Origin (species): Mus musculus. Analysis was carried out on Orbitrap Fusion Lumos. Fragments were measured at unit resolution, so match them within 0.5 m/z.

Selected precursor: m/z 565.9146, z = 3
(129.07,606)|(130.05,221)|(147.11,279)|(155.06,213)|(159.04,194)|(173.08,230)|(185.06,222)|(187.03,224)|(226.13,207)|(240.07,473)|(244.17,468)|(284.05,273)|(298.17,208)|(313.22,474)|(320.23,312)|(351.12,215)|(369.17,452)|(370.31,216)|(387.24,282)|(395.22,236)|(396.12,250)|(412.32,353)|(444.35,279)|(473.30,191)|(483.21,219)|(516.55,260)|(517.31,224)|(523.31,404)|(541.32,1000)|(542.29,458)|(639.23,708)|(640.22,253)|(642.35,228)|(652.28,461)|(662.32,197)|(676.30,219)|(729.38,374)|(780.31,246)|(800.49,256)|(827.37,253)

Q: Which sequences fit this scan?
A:
#1 EKEPGEQASTPMS(ph)PK, probability 99%

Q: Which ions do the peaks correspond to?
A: 147.11 = y1 | 226.13 = y2-H2O | 244.17 = y2 | 313.22 = y3-H3PO4 | 320.23 = y5++ | 369.17 = b3-H2O | 387.24 = b3 | 444.35 = y4-H3PO4 | 523.31 = b5-H2O or y14+++ | 541.32 = b5 or y5-H3PO4 | 639.23 = y5 | 640.22 = y5 iso1 | 642.35 = y6-H3PO4 or a6 | 652.28 = b6-H2O | 827.37 = y7

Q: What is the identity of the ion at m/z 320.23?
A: m/z 320.23 is assigned as y5++, that is, the last 5 residues (PMSPK), charge 2+.

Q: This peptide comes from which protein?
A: Huntingtin (Htt, P42859), residues 1167 to 1181.

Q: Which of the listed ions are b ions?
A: b3.

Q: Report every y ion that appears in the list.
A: y1, y2, y5 and y7.